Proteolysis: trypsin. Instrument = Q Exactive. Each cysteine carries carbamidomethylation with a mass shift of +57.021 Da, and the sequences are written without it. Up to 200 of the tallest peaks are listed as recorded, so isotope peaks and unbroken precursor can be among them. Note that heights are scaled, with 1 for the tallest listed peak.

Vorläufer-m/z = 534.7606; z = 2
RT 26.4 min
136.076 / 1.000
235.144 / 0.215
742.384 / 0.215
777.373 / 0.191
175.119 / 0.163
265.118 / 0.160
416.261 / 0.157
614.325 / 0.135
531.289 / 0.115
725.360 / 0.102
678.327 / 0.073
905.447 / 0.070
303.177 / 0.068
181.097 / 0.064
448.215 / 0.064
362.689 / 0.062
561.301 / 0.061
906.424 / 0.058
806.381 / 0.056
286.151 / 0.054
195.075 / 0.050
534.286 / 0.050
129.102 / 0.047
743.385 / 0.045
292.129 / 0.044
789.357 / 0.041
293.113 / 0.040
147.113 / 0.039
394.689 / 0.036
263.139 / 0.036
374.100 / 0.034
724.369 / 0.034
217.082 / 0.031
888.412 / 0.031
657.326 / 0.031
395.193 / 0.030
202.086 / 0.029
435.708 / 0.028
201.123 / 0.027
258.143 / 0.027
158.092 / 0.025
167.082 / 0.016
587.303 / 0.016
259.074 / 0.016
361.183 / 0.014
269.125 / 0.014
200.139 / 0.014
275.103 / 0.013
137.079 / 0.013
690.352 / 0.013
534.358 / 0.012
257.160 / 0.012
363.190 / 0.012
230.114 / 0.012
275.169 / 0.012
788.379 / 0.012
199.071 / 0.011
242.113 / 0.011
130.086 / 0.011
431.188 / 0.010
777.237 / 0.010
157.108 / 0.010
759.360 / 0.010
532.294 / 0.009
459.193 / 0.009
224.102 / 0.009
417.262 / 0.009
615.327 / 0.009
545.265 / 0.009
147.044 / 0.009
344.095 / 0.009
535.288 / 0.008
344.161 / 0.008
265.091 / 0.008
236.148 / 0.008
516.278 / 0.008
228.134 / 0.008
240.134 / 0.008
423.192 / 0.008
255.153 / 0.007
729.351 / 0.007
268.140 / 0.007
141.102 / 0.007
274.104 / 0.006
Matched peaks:
m/z 175.12: y1 +R
m/z 303.18: y2 +Q
m/z 416.26: y3 +I
m/z 531.29: y4 +D
m/z 678.33: y5 +M(ox)
m/z 806.38: y6 +Q
m/z 263.14: b2 +VY
m/z 157.11: y1-18
m/z 158.09: y1-17
m/z 286.15: y2-17
m/z 614.33: y5-64
m/z 742.38: y6-64
m/z 788.38: y6-18
m/z 789.36: y6-17
m/z 394.69: y6-18^2+
m/z 905.45: y7-64
m/z 235.14: a2
m/z 292.13: YQ internal
m/z 136.08: imm. Y
m/z 137.08: imm. Y 13C
m/z 236.15: a2 13C
m/z 395.19: y6-18^2+ 13C
m/z 417.26: y3 13C
m/z 532.29: y4 13C
m/z 615.33: y5-64 13C
m/z 743.39: y6-64 13C
Proposed peptide: VYQM(ox)DIQR
Conf.: near certain
Could also be: none
Modified residues: oxidation on M4 | Monoisotopic mass: 1067.5070 Da | Bonds covered: 6 of 7 | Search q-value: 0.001 | Measured neutral mass: 1067.507 Da | Order not fixed by the main ion series: V1-Y2